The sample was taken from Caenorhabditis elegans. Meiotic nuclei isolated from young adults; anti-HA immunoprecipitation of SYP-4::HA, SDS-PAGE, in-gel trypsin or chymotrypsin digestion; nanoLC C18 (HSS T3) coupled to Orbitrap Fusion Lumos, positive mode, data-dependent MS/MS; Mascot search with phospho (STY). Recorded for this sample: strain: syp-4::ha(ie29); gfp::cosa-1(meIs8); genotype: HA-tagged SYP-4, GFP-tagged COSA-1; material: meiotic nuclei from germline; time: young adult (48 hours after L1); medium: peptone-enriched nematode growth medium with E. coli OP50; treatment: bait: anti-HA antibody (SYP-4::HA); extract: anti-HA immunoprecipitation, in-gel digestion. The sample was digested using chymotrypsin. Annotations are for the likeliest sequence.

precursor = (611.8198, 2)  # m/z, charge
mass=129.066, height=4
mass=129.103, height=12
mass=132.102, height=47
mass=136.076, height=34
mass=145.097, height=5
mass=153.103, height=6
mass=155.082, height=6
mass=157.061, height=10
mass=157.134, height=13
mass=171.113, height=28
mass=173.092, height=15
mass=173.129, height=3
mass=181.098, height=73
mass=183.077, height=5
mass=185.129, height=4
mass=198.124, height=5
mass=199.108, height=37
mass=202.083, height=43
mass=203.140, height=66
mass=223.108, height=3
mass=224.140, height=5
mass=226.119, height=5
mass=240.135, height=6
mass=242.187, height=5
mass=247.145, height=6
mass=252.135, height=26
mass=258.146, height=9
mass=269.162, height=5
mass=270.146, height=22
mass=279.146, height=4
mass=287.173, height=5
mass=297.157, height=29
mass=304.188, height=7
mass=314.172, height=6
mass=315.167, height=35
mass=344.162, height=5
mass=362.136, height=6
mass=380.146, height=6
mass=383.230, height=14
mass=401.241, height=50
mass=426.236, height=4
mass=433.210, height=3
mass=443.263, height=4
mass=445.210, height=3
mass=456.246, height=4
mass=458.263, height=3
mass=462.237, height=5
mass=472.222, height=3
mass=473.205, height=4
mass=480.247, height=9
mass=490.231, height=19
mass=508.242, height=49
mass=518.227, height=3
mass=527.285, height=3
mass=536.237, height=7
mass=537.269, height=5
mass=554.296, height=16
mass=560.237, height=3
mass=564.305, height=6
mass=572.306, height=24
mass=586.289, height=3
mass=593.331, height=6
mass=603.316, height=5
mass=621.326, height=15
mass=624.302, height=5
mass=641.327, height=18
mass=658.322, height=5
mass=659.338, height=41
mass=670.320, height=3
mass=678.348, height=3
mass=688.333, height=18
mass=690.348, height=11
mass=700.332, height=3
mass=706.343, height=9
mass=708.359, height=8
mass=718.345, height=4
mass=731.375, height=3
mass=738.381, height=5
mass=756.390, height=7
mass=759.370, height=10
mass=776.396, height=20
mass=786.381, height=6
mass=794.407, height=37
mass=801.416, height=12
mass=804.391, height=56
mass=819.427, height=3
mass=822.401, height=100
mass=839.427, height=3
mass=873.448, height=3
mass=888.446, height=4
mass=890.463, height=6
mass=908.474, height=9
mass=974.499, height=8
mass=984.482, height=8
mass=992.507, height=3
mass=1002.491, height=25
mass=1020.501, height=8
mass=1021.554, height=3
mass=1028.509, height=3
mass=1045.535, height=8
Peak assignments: 132.102 -> y(1) | 203.140 -> y(2) | 304.188 -> y(3) | 401.241 -> y(4) | 564.305 -> y(5) | 908.474 -> y(8) | 1021.554 -> y(9) | 202.083 -> b(2) | 315.167 -> b(3) | 443.263 -> b(4) | 572.306 -> b(5) | 659.338 -> b(6) | 822.401 -> b(7) | 1020.501 -> b(9) | 185.129 -> y(2)-H2O | 383.230 -> y(4)-H2O | 890.463 -> y(8)-H2O | 297.157 -> b(3)-H2O | 426.236 -> b(4)-NH3 | 554.296 -> b(5)-H2O | 641.327 -> b(6)-H2O | 804.391 -> b(7)-H2O | 1002.491 -> b(9)-H2O | 537.269 -> b(10)-H2O 2+ | 287.173 -> a(3) | 794.407 -> a(7) | 992.507 -> a(9) | 145.097 -> internal TA-CO | 155.082 -> internal TA-H2O | 171.113 -> internal PT-CO | 173.092 -> internal TA | 181.098 -> internal PT-H2O | 199.108 -> internal PT | 240.135 -> internal KE-H2O | 242.187 -> internal IK | 252.135 -> internal PTA-H2O | 258.146 -> internal KE | 270.146 -> internal PTA | 362.136 -> internal ESY-H2O | 380.146 -> internal ESY | 433.210 -> internal YPTA | 458.263 -> internal SIKE | 508.242 -> internal KESY | 136.076 -> immonium Y
Best match: NSIKESYPTAL
Conf.: very strong, 99%
Close rivals: none found
Molecular formula: C54H87N13O19 | Calculated mass: 1221.6241 Da | Explained intensity: 73% | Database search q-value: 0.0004 | Source protein: ATP synthase F(0) complex subunit B2, mitochondrial (asb-2, Q19126) | Location: 214-224 | Organism: Caenorhabditis elegans | Precursor neutral mass: 1221.625 Da | Order not fixed by the main ion series: N1-S2